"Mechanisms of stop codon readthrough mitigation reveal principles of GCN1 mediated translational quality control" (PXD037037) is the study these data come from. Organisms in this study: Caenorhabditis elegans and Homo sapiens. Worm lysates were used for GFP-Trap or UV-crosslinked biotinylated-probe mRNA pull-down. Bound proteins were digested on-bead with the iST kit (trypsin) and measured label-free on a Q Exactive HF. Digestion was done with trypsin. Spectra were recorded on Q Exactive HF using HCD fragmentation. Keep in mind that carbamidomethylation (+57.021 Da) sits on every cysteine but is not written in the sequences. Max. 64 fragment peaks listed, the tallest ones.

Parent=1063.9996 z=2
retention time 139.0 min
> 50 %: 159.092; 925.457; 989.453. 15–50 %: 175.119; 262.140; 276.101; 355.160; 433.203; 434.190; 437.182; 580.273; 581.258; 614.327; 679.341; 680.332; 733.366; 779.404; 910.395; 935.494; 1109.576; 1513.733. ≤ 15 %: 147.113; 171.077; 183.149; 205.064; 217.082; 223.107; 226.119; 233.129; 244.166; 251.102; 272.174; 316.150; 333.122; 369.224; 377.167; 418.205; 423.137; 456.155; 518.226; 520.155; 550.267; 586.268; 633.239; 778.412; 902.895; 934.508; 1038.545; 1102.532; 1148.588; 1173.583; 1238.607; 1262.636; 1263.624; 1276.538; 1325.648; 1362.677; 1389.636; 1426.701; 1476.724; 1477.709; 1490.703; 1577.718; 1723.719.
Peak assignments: 175.119 = y1 +R, 418.205 = y3 +NE, 614.327 = y5 +PV, 989.453 = y8 +PMM[Oxidation], 1102.532 = y9 +I, 1173.583 = y10 +A, 1389.636 = y12 +SE, 1490.703 = y13 +T, 1577.718 = y14 +S, 251.102 = b2 +SY, 437.182 = b3 +W, 550.267 = b4 +L, 925.457 = y8-CH4SO, 1038.545 = y9-CH4SO, 1109.576 = y10-CH4SO, 1325.648 = y12-CH4SO, 1426.701 = y13-CH4SO, 1513.733 = y14-CH4SO, 223.107 = a2, 159.092 = imm. W
Shortlist:
- SYWLSTSEAIPMM[Oxidation]PVNER: 55%
- SYWLSTSEAIPM[Oxidation]MPVNER: 40%
Protein: Collagen alpha-2(IV) chain (let-2, P17140)
Residues: 1606-1623
Taxon: Caenorhabditis elegans
Observed mass: 2125.985 Da